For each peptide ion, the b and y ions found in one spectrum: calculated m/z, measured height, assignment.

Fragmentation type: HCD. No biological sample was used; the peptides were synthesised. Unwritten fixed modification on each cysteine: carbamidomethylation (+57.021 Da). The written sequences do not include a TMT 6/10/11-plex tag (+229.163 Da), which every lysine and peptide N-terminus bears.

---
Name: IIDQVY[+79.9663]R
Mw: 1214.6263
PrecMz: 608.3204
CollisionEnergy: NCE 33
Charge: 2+
msms:
  175.119: 54  # y1
  343.254: 57  # b1
  418.149: 6  # y2
  456.338: 19  # b2
  517.217: 5  # y3
  571.365: 100  # b3
  645.276: 39  # y4
  699.424: 34  # b4
  760.303: 19  # y5
  798.492: 34  # b5
  873.387: 43  # y6
  1041.522: 22  # b6

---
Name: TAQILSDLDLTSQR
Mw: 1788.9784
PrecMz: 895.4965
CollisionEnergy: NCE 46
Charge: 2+
msms:
  175.119: 54  # y1
  303.178: 10  # y2
  331.218: 56  # b1
  390.210: 13  # y3
  402.255: 51  # b2
  491.257: 10  # y4
  530.314: 100  # b3
  604.341: 72  # y5
  643.398: 45  # b4
  719.368: 5  # y6
  756.482: 12  # b5
  832.452: 21  # y7
  843.514: 4  # b6
  958.541: 14  # b7
  1034.511: 3  # y9
  1186.652: 6  # b9

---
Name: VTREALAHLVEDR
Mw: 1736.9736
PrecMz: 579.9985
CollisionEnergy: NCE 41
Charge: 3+
msms:
  175.119: 100  # y1
  290.146: 44  # y2
  293.697: 10  # b3²⁺
  329.239: 8  # b1
  358.219: 6  # b4²⁺
  384.704: 12  # y6²⁺
  393.737: 8  # b5²⁺
  419.188: 7  # y3
  430.286: 5  # b2
  450.279: 10  # b6²⁺
  476.764: 2  # y8²⁺
  485.798: 31  # b7²⁺
  512.283: 1  # y9²⁺
  518.257: 28  # y4
  554.327: 78  # b8²⁺
  586.387: 2  # b3
  610.869: 18  # b9²⁺
  631.341: 41  # y5
  654.855: 1  # y11²⁺
  660.404: 6  # b10²⁺
  705.378: 3  # y12²⁺
  715.430: 2  # b4
  724.925: 4  # b11²⁺
  768.400: 23  # y6
  782.438: 13  # b12²⁺
  786.467: 3  # b5
  839.437: 19  # y7
  899.551: 9  # b6
  952.521: 10  # y8
  970.588: 24  # b7
  1023.558: 10  # y9
  1107.647: 3  # b8
  1152.601: 7  # y10
  1409.750: 2  # y12

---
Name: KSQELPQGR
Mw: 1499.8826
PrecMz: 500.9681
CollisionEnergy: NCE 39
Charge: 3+
msms:
  175.119: 100  # y1
  229.130: 5  # y4²⁺
  232.140: 8  # y2
  294.218: 6  # b1²⁺
  337.734: 4  # b2²⁺
  360.199: 3  # y3
  401.763: 18  # b3²⁺
  457.252: 30  # y4
  466.284: 75  # b4²⁺
  522.826: 39  # b5²⁺
  570.336: 19  # y5
  571.353: 6  # b6²⁺
  635.382: 4  # b7²⁺
  663.893: 7  # b8²⁺
  699.378: 8  # y6
  827.437: 7  # y7
  914.469: 15  # y8
  931.561: 5  # b4
  1044.645: 3  # b5

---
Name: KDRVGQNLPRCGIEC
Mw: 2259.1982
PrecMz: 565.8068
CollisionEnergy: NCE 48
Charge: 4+
msms:
  179.048: 100  # y1
  286.857: 3  # b3³⁺
  294.218: 4  # b1²⁺
  308.091: 2  # y2
  338.887: 2  # b5³⁺
  351.731: 24  # b2²⁺
  381.573: 4  # b6³⁺
  419.587: 21  # b7³⁺
  429.782: 5  # b3²⁺
  489.633: 3  # b9³⁺
  507.827: 9  # b5²⁺
  541.667: 7  # b10³⁺
  571.856: 7  # b6²⁺
  587.428: 2  # b1
  614.017: 3  # b12³⁺
  628.877: 26  # b7²⁺
  702.455: 6  # b2
  733.946: 5  # b9²⁺
  891.381: 6  # y7

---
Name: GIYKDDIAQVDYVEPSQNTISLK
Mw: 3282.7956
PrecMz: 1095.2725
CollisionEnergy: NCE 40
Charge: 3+
msms:
  287.192: 9  # b1
  376.276: 40  # y1
  400.276: 12  # b2
  460.802: 5  # b4²⁺
  489.360: 21  # y2
  518.316: 24  # b5²⁺
  563.339: 6  # b3
  575.829: 100  # b6²⁺
  632.371: 22  # b7²⁺
  667.890: 24  # b8²⁺
  689.476: 16  # y4
  731.919: 40  # b9²⁺
  781.453: 12  # b10²⁺
  790.524: 15  # y5
  838.967: 69  # b11²⁺
  904.567: 12  # y6
  1032.625: 3  # y7
  1035.624: 9  # b5
  1119.657: 6  # y8
  1150.651: 31  # b6
  1216.710: 22  # y9
  1263.735: 9  # b7
  1334.772: 11  # b8
  1345.752: 5  # y10
  1462.831: 6  # b9
  1676.926: 8  # b11

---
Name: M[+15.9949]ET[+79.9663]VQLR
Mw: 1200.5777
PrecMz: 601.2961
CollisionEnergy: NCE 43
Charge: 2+
msms:
  175.119: 100  # y1
  288.203: 20  # y2
  377.206: 7  # b1
  416.262: 15  # y3
  506.248: 5  # b2
  515.330: 45  # y4

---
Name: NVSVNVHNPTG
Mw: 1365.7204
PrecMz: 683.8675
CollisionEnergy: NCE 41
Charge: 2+
msms:
  177.087: 4  # y2
  274.140: 9  # y3
  344.213: 10  # b1
  388.183: 1  # y4
  443.282: 13  # b2
  490.280: 2  # b7²⁺
  530.314: 26  # b3
  547.301: 2  # b8²⁺
  629.382: 26  # b4
  743.425: 100  # b5
  842.493: 38  # b6
  979.552: 2  # b7

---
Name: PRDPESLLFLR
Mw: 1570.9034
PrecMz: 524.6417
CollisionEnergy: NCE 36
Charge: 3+
msms:
  175.119: 28  # y1
  242.166: 8  # b2²⁺
  288.203: 3  # y2
  299.679: 100  # b3²⁺
  412.727: 10  # b5²⁺
  435.271: 15  # y3
  456.243: 7  # b6²⁺
  487.787: 2  # y8²⁺
  512.785: 18  # b7²⁺
  548.355: 19  # y4
  569.327: 30  # b8²⁺
  598.351: 3  # b3
  642.861: 16  # b9²⁺
  661.440: 7  # y5
  699.403: 9  # b10²⁺
  748.472: 21  # y6
  824.446: 1  # b5
  877.514: 4  # y7
  911.478: 3  # b6
  974.567: 49  # y8
  1024.562: 5  # b7
  1089.594: 2  # y9
  1137.646: 5  # b8
  1284.715: 2  # b9

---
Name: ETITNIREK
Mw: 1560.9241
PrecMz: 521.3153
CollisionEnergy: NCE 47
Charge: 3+
msms:
  253.163: 6  # y2²⁺
  331.213: 27  # y3²⁺
  359.213: 47  # b1
  376.276: 61  # y1
  387.755: 3  # y4²⁺
  460.260: 100  # b2
  495.301: 6  # y6²⁺
  505.318: 60  # y2
  529.314: 13  # b7²⁺
  551.843: 4  # y7²⁺
  573.345: 53  # b3
  602.367: 17  # y8²⁺
  661.419: 3  # y3
  674.392: 34  # b4
  788.435: 25  # b5
  901.519: 5  # b6
  989.594: 6  # y6

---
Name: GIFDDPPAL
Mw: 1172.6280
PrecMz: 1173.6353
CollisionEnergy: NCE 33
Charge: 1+
msms:
  287.192: 4  # b1
  300.192: 4  # y3
  397.245: 15  # y4
  400.276: 9  # b2
  547.344: 5  # b3
  662.371: 23  # b4
  777.398: 100  # b5
  874.451: 5  # b6
  1042.541: 2  # b8

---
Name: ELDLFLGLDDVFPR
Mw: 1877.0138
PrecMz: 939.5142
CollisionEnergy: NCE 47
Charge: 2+
msms:
  175.119: 27  # y1
  272.172: 31  # y2
  359.213: 44  # b1
  419.240: 7  # y3
  472.297: 12  # b2
  518.309: 43  # y4
  587.324: 100  # b3
  633.336: 12  # y5
  700.408: 32  # b4
  847.476: 23  # b5
  918.468: 3  # y8
  960.560: 5  # b6
  1017.582: 5  # b7
  1291.704: 4  # y11

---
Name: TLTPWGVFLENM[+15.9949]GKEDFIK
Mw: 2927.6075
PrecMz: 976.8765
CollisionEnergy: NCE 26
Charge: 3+
msms:
  331.218: 29  # b1
  376.276: 43  # y1
  444.302: 43  # b2
  489.360: 7  # y2
  545.350: 100  # b3
  636.428: 50  # y3
  647.892: 14  # y7²⁺
  751.455: 14  # y4
  778.431: 21  # y9²⁺
  828.482: 7  # b5
  880.498: 14  # y5
  885.503: 14  # b6
  973.029: 7  # y12²⁺
  984.572: 14  # b7
  1051.074: 7  # y14²⁺
  1131.640: 7  # b8
  1147.101: 21  # b16²⁺
  1192.640: 50  # y16²⁺
  1243.164: 14  # y17²⁺
  1277.177: 7  # b18²⁺
  1294.777: 7  # y7
  1299.706: 7  # y18²⁺
  1373.767: 7  # b10

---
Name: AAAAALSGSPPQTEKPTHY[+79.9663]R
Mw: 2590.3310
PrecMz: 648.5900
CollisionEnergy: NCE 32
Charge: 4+
msms:
  175.119: 4  # y1
  372.244: 2  # b2
  377.158: 2  # y5²⁺
  418.149: 2  # y2
  443.282: 8  # b3
  514.319: 30  # b4
  522.594: 10  # y10³⁺
  554.945: 100  # y11³⁺
  555.787: 4  # y6²⁺
  583.956: 3  # y12³⁺
  585.356: 98  # b5
  602.963: 1  # y13³⁺
  620.308: 4  # y7²⁺
  631.973: 3  # y14³⁺
  669.668: 2  # y15³⁺
  670.832: 7  # y8²⁺
  698.440: 22  # b6
  753.308: 8  # y5
  783.387: 50  # y10²⁺
  785.472: 4  # b7
  831.914: 68  # y11²⁺
  842.493: 6  # b8
  875.430: 8  # y12²⁺
  903.940: 22  # y13²⁺
  929.525: 15  # b9
  947.457: 33  # y14²⁺
  1003.999: 2  # y15²⁺
  1110.566: 1  # y6